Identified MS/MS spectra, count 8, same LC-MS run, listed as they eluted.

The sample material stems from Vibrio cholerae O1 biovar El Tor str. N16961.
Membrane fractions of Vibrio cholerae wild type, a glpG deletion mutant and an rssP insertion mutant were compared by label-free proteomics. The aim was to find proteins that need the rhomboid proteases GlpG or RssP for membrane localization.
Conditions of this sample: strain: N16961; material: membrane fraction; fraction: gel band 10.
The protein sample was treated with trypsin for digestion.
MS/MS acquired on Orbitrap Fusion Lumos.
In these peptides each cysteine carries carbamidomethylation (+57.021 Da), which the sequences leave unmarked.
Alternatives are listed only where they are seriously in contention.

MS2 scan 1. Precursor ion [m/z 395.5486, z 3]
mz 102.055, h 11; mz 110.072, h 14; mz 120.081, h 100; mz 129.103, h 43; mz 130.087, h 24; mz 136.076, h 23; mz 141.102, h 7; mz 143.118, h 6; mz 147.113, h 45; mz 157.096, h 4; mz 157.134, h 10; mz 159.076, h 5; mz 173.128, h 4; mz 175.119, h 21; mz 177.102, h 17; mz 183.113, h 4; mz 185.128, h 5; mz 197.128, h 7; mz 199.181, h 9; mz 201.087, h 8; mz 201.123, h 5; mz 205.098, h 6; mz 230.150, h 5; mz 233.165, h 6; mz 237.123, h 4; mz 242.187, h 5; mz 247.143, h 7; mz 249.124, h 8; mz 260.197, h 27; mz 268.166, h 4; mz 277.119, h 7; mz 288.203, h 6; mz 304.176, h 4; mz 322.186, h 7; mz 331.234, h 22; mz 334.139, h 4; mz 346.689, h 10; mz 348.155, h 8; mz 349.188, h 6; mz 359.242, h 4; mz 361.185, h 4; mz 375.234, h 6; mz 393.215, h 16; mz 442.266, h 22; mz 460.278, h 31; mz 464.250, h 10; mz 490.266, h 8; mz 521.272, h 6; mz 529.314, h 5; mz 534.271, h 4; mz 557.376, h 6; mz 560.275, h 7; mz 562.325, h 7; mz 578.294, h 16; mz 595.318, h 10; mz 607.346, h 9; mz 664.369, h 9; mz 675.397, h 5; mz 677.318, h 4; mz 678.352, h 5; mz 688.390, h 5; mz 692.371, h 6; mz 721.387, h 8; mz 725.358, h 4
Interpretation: KTYAGGFEALK [99%]
Peaks accounted for: {"y1": 147.113, "y2": 260.197, "y3": 331.234, "y4": 460.278, "y5": 607.346, "y5^2": 304.176, "y6": 664.369, "y7": 721.387, "b2": 230.150, "b3": 393.215, "b4": 464.250, "b5": 521.272, "b6": 578.294, "b7": 725.358, "y1-H2O": 129.103, "y1-NH3": 130.087, "y2-H2O": 242.187, "y4-H2O": 442.266, "internal AL-CO": 157.134, "internal GF-CO": 177.102, "internal AL": 185.128, "internal EA": 201.087, "internal GF": 205.098, "internal FE-CO": 249.124, "internal FE": 277.119, "internal GFE": 334.139, "internal FEA": 348.155, "immonium E": 102.055, "immonium F": 120.081, "immonium Y": 136.076}

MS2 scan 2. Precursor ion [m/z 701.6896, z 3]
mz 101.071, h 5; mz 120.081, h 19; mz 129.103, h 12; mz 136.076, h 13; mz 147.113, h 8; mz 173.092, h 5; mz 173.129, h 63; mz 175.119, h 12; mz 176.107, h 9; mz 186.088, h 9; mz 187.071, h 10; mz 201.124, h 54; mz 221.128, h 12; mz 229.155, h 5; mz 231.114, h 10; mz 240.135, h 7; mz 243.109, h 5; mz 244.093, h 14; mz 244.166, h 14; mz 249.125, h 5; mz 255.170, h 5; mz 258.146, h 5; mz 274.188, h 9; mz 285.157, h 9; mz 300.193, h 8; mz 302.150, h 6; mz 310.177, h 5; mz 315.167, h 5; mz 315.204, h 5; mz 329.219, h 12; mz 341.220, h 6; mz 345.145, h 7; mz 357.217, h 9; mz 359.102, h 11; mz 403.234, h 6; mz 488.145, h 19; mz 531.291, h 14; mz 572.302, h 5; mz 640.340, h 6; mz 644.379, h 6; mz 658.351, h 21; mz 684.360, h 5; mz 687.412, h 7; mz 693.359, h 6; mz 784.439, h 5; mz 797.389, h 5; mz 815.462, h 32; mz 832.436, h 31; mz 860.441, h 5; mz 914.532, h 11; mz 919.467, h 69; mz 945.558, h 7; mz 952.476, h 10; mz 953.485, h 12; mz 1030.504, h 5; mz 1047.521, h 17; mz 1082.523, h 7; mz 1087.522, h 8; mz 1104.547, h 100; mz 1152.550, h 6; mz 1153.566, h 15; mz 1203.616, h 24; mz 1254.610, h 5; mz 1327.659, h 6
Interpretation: SINAGVYASQEQAYAAGFKK [90%]
Peaks accounted for: {"y1": 147.113, "y7": 784.439, "y12": 1327.659, "b2": 201.124, "b3": 315.167, "y1-H2O": 129.103, "a2": 173.129, "immonium Q": 101.071, "immonium F": 120.081, "immonium Y": 136.076}
Probably co-isolated: SLVGQSMGIQEVR, 2+, precursor 702.37. Ions: y1 175.119, y2 274.188, b3 300.193, b4 357.217, y3 403.234, y4 531.291, b6 572.302, y5 644.379, y7 832.436, y8 919.467, y9 1047.521, y10 1104.547, y11 1203.616

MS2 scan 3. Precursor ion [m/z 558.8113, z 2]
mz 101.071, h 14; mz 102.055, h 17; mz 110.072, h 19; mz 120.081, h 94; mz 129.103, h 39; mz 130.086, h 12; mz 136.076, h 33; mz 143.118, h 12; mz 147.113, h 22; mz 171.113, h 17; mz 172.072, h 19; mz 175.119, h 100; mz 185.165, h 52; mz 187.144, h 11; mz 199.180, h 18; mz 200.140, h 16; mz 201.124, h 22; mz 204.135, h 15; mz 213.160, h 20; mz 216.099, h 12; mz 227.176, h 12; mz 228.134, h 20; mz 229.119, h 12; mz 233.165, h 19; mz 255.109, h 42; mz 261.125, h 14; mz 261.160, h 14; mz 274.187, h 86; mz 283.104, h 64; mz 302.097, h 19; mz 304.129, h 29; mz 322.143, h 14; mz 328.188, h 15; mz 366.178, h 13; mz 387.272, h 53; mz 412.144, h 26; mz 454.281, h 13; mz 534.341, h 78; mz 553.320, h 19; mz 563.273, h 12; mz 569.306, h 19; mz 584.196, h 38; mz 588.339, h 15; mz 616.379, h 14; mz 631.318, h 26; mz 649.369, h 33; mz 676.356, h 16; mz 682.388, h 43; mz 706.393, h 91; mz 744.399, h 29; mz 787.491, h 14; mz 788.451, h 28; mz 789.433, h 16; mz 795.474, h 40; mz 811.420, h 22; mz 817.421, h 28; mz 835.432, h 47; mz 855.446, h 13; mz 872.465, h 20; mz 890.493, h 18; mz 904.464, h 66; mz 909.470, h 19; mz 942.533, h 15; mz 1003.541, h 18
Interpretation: IVDLLTEDAK [90%]
Peaks accounted for: {"y1": 147.113, "y5": 563.273, "y6": 676.356, "y7": 789.433, "y8": 904.464, "y9": 1003.541, "b2": 213.160, "b3": 328.188, "y1-H2O": 129.103, "y1-NH3": 130.086, "y2-H2O": 200.140, "y2-NH3": 201.124, "a2": 185.165, "immonium E": 102.055}

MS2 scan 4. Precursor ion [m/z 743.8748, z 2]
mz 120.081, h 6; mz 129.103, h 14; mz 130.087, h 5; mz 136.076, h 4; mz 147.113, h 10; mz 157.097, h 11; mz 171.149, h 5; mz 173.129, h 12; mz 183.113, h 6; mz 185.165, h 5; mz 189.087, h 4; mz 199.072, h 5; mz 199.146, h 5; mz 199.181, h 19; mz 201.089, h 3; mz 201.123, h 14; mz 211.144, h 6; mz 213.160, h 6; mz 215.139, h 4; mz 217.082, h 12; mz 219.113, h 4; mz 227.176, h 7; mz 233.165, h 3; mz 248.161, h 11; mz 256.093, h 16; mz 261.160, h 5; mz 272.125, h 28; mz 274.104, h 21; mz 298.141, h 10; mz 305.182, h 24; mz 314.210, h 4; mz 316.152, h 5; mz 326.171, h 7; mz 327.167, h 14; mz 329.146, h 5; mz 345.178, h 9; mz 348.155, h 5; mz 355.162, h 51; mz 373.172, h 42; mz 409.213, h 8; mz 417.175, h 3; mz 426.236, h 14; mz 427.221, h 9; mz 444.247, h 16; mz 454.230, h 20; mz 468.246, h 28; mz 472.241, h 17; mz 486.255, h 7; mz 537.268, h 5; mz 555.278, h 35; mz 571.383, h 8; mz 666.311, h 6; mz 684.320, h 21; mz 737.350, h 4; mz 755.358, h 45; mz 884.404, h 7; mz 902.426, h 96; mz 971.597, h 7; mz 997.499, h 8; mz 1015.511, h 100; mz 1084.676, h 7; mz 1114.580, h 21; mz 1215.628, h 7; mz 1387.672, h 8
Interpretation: VGDTVIFAESYGTK [99%]
Peaks accounted for: {"y1": 147.113, "y2": 248.161, "y3": 305.182, "y4": 468.246, "y5": 555.278, "y6": 684.320, "y7": 755.358, "y8": 902.426, "y9": 1015.511, "y10": 1114.580, "y11": 1215.628, "y13": 1387.672, "b2": 157.097, "b3": 272.125, "b4": 373.172, "b5": 472.241, "y1-NH3": 130.087, "y5-H2O": 537.268, "y6-H2O": 666.311, "y7-H2O": 737.350, "y9-H2O": 997.499, "b4-H2O": 355.162, "b5-H2O": 454.230, "a2": 129.103, "a4": 345.178, "a5": 444.247, "internal TV-CO": 173.129, "internal TV-H2O": 183.113, "internal VI-CO": 185.165, "internal DT-CO": 189.087, "internal DT-H2O": 199.072, "internal AE": 201.089, "internal TV": 201.123, "internal VI": 213.160, "internal DT": 217.082, "internal FA": 219.113, "internal IF-CO": 233.165, "internal GDT-H2O": 256.093, "internal IF": 261.160, "internal GDT": 274.104, "internal DTV-H2O": 298.141, "internal TVI": 314.210, "internal DTV": 316.152, "internal FAE": 348.155, "immonium F": 120.081, "immonium Y": 136.076}

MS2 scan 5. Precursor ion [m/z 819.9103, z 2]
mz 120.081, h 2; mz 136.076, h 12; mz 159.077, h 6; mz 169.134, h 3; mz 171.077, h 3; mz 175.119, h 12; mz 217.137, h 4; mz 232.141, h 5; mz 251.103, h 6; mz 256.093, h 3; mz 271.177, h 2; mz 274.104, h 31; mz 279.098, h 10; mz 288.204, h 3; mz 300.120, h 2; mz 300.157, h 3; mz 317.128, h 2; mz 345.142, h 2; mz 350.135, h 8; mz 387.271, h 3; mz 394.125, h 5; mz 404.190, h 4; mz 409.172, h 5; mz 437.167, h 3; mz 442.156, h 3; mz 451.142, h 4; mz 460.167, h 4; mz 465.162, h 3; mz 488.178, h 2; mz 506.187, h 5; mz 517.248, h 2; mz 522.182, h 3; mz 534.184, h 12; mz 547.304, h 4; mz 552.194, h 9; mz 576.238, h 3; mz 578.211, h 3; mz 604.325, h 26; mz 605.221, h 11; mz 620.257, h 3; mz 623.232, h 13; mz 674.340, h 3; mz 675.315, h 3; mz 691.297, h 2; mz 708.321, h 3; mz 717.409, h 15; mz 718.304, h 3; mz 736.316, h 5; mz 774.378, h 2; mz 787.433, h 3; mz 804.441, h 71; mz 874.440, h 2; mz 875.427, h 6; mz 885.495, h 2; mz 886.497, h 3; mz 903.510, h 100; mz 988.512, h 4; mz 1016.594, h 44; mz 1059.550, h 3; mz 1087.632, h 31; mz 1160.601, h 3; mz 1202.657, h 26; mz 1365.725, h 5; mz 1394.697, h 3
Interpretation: TGDYDAIVSLGCVIR [99%]
Peaks accounted for: {"y1": 175.119, "y2": 288.204, "y3": 387.271, "y4": 547.304, "y5": 604.325, "y6": 717.409, "y7": 804.441, "y8": 903.510, "y9": 1016.594, "y10": 1087.632, "y11": 1202.657, "y12": 1365.725, "b2": 159.077, "b3": 274.104, "b4": 437.167, "b5": 552.194, "b6": 623.232, "b7": 736.316, "y2-NH3": 271.177, "y8-H2O": 885.495, "b3-H2O": 256.093, "b5-H2O": 534.184, "b6-H2O": 605.221, "b7-H2O": 718.304, "a4": 409.172, "a7": 708.321, "internal DY-CO": 251.103, "internal DY": 279.098, "internal DAI": 300.157, "internal GCV": 317.128, "internal YDA": 350.135, "internal DYD": 394.125, "internal DYDA": 465.162, "immonium Y": 136.076, "y8-H2O 13C": 886.497}

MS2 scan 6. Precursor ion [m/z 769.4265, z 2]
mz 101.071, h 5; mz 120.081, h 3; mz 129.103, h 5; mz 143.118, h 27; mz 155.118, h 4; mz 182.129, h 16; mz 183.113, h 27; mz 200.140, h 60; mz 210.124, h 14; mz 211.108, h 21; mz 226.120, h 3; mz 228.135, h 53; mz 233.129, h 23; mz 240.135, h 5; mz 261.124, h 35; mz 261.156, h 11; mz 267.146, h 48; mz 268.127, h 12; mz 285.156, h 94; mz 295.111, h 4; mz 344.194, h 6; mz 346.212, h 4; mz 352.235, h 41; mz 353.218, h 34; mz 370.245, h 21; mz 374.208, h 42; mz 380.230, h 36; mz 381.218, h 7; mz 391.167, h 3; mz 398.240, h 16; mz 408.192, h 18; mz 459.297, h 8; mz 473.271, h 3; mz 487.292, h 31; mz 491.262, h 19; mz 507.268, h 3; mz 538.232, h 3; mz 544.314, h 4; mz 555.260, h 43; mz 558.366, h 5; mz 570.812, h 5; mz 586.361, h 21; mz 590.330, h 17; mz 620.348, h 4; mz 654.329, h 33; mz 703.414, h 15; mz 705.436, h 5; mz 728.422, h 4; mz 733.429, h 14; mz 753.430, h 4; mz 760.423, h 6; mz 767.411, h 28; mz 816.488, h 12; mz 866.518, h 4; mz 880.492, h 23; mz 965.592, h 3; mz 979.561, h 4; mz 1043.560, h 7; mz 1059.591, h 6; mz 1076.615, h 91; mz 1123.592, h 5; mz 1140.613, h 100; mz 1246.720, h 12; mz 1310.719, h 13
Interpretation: QVGIPYIIVFM[+15.9949]NK [99%]
Peaks accounted for: {"y2": 261.156, "y3": 408.192, "y4": 555.260, "y5": 654.329, "y6": 767.411, "y7": 880.492, "y8": 1043.560, "y9": 1140.613, "y9^2": 570.812, "y11": 1310.719, "b2": 228.135, "b3": 285.156, "b4": 398.240, "y1-H2O": 129.103, "y3-CH4SO": 344.194, "y3-NH3": 391.167, "y4-CH4SO": 491.262, "y4-NH3": 538.232, "y5-CH4SO": 590.330, "y6-CH4SO": 703.414, "y8-CH4SO": 979.561, "y9-CH4SO": 1076.615, "y9-NH3": 1123.592, "y11-CH4SO": 1246.720, "b2-H2O": 210.124, "b2-NH3": 211.108, "b3-H2O": 267.146, "b3-NH3": 268.127, "b4-H2O": 380.230, "b4-NH3": 381.218, "b7-H2O": 753.430, "b8-H2O": 866.518, "a1": 101.071, "a2": 200.140, "a4": 370.245, "p-H2O^2": 760.423, "internal PY-CO": 233.129, "internal PY": 261.124, "internal FM[+15.9949]": 295.111, "internal IPY": 374.208, "internal IPYI": 487.292, "internal IVFM[+15.9949]": 507.268, "internal PYIIV": 586.361, "internal PYIIVF": 733.429, "immonium F": 120.081}

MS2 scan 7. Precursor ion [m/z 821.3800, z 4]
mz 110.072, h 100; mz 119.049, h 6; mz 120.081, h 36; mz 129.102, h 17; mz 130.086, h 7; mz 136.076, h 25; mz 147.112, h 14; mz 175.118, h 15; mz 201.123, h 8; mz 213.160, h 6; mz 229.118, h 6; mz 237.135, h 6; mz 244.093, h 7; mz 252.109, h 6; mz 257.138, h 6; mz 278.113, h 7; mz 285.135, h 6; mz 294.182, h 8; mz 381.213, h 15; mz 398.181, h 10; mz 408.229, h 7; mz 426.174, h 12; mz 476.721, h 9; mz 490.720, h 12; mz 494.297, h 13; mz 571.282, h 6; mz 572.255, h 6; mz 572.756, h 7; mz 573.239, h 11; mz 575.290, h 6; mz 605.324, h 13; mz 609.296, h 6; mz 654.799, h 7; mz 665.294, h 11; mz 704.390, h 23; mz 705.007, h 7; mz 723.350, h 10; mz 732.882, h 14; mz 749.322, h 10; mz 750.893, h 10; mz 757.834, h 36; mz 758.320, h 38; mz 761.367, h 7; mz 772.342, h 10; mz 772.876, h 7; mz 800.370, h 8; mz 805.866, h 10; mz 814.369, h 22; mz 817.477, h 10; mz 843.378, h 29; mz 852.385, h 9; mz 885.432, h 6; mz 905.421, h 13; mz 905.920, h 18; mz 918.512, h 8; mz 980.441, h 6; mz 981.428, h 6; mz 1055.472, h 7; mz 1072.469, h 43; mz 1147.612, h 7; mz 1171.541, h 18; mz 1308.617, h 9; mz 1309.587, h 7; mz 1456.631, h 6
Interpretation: SSNHFGAAAHYNAADIVTFHVGYENNSNFK [99%]
Peaks accounted for: {"y1": 147.112, "y2": 294.182, "y3": 408.229, "y5": 609.296, "y6": 723.350, "y7": 852.385, "y9": 1072.469, "y10": 1171.541, "y11": 1308.617, "y11^2": 654.799, "b4": 426.174, "b5": 573.239, "b8": 772.342, "b9": 843.378, "b10": 980.441, "b10^2": 490.720, "b11^2": 572.255, "b15^2": 757.834, "b16^2": 814.369, "y1-H2O": 129.102, "y1-NH3": 130.086, "b15-NH3^2": 749.322, "b16-NH3^2": 805.866, "b18-H2O^2": 905.421, "b18-NH3^2": 905.920, "a4": 398.181, "internal VT": 201.123, "internal IV": 213.160, "internal DI": 229.118, "internal HV": 237.135, "internal EN": 244.093, "internal NH": 252.109, "internal YN": 278.113, "internal HF": 285.135, "immonium H": 110.072, "immonium F": 120.081, "immonium Y": 136.076, "b11^2 13C": 572.756}

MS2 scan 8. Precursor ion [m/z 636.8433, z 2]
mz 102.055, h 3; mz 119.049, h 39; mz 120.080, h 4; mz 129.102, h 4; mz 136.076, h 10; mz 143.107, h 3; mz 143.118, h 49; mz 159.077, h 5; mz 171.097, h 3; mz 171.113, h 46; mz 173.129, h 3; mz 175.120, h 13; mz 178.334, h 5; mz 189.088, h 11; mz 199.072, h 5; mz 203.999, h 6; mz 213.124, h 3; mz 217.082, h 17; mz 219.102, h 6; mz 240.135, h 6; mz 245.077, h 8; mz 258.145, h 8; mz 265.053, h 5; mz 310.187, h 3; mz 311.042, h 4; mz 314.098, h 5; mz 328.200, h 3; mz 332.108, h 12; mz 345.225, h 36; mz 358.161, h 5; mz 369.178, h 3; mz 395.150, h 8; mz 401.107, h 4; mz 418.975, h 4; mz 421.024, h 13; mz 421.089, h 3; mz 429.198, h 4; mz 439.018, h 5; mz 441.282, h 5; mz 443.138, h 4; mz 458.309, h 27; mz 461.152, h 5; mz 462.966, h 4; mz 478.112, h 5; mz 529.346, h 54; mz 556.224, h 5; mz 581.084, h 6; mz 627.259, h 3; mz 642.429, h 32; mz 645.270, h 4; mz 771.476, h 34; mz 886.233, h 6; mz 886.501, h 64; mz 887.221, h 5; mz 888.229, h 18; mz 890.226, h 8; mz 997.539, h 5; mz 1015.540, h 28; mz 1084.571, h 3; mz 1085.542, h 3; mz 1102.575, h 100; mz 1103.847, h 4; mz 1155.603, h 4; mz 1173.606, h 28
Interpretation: VASEDELAIGLR [99%]
Peaks accounted for: {"y1": 175.120, "y3": 345.225, "y4": 458.309, "y5": 529.346, "y6": 642.429, "y7": 771.476, "y8": 886.501, "y9": 1015.540, "y10": 1102.575, "y11": 1173.606, "b2": 171.113, "b3": 258.145, "y3-NH3": 328.200, "y4-NH3": 441.282, "y9-H2O": 997.539, "y10-H2O": 1084.571, "y10-NH3": 1085.542, "y11-H2O": 1155.603, "b3-H2O": 240.135, "b4-H2O": 369.178, "a2": 143.118, "internal AS": 159.077, "internal SE-CO": 189.088, "internal SE-H2O": 199.072, "internal SE": 217.082, "internal ED": 245.077, "internal SED-H2O": 314.098, "internal SED": 332.108, "internal DEL": 358.161, "internal DELA": 429.198, "internal SEDE": 461.152, "immonium E": 102.055}